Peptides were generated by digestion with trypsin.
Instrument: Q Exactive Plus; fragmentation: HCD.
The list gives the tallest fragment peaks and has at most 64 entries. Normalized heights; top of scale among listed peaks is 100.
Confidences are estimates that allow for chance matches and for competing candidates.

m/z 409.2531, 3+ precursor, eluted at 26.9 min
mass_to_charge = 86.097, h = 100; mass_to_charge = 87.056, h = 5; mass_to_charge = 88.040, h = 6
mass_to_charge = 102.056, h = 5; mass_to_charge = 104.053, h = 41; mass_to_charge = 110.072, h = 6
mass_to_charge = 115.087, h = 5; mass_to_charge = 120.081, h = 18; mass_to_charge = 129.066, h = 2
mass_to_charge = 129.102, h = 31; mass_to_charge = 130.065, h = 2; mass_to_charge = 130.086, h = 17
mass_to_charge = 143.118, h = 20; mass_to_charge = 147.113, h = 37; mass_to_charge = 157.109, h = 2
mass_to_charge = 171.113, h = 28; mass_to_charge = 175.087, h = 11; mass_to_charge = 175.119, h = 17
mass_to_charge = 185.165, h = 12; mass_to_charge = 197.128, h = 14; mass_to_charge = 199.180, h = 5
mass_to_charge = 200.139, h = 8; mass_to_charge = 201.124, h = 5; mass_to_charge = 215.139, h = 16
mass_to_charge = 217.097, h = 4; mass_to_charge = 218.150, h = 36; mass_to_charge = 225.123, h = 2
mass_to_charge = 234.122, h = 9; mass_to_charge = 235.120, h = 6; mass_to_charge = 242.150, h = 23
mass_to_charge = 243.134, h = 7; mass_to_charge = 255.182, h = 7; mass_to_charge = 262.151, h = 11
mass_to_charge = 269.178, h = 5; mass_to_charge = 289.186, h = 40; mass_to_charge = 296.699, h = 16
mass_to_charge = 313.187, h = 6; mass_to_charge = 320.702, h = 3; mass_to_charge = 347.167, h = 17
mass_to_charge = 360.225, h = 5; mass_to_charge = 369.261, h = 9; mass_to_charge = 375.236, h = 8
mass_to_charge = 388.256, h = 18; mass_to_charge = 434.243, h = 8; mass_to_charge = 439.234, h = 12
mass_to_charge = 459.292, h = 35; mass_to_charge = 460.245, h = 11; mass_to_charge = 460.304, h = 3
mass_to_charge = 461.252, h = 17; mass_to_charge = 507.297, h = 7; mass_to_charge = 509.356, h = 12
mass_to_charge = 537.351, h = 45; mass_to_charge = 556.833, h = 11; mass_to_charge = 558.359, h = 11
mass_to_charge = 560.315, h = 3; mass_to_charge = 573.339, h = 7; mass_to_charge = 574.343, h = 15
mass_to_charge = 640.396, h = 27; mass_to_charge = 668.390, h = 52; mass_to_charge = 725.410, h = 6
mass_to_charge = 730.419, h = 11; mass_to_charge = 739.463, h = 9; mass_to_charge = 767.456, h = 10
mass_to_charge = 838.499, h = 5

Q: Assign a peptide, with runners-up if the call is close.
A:
  LVRPAMVAVAAK - 99%

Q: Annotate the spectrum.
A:
* 147.11 = y1
* 218.15 = y2
* 289.19 = y3
* 388.26 = y4
* 459.29 = y5
* 558.36 = y6
* 507.30 = y10²⁺
* 556.83 = y11²⁺
* 369.26 = b3
* 537.35 = b5
* 269.18 = b5²⁺
* 668.39 = b6
* 767.46 = b7
* 838.50 = b8
* 129.10 = y1-H2O
* 130.09 = y1-NH3
* 200.14 = y2-H2O
* 201.12 = y2-NH3
* 185.17 = a2
* 509.36 = a5
* 640.40 = a6
* 739.46 = a7
* 143.12 = internal VA-CO
* 171.11 = internal VA
* 242.15 = internal AVA
* 313.19 = internal AVAA
* 86.10 = imm(L/I)
* 104.05 = imm(M)

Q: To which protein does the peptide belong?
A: Protein GrpE (grpE, B8GXP4), residues 161 to 172.

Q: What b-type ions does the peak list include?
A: b3, b5, b6, b7 and b8.

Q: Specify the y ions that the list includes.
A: y1, y2, y3, y4, y5, y6, y10 and y11.